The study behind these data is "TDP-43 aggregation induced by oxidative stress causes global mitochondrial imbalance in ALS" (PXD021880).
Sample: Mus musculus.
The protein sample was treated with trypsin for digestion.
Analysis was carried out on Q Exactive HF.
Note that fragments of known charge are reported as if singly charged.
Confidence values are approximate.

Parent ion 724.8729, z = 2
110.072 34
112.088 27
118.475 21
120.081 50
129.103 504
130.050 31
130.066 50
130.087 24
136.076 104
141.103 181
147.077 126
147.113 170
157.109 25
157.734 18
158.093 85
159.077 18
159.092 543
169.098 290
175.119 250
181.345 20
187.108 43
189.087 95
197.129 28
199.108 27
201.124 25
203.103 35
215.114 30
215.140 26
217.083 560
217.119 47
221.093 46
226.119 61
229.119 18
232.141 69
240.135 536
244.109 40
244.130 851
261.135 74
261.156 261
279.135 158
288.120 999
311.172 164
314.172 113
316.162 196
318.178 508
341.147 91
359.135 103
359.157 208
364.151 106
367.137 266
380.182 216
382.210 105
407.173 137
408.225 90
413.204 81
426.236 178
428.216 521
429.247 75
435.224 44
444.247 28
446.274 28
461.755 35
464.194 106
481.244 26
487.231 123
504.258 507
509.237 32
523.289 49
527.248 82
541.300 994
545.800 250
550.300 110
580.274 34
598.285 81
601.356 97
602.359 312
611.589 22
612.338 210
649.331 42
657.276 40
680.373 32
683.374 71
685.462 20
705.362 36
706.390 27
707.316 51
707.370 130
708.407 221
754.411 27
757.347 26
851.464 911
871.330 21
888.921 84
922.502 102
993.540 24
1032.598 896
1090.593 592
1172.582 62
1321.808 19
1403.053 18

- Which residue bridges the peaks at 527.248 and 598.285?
  For a gap of 71.037, the match is alanine (A), with residue mass 71.037.

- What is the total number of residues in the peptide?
  A total of 16 residues.

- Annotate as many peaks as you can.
  129.10 y1-H2O+, 130.09 y1-NH3+, 147.11 y1+, 189.09 a2+, 217.08 b2+, 240.14 AAP internal, 288.12 b3+, 311.17 AAPA internal, 341.15 b4-H2O+, 359.16 b4+, 408.23 PAAPA internal, 426.24 y9++, 444.25 y4+, 461.76 y10++, 509.24 b6-H2O+, 523.29 y5-H2O+, 527.25 b6+, 541.30 y5+, 545.80 y12++, 580.27 b7-H2O+, 598.29 b7+, 612.34 y6+, 683.37 y7+, 754.41 y8+, 851.46 y9+, 922.50 y10+, 993.54 y11+, 1090.59 y12+

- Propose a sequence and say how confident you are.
  SEAAPAAPAAAPPAEK
How sure: high, 99%

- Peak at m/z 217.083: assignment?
  Ion: b2+. m/z: 217.083. Corresponds to the first 2 residues (SE), charge 1+.

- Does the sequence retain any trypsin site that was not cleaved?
  It has none.

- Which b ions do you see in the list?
  b2, b3, b4, b6 and b7.

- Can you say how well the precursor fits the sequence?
  Calc. m/z 724.8726, error +0.4 ppm.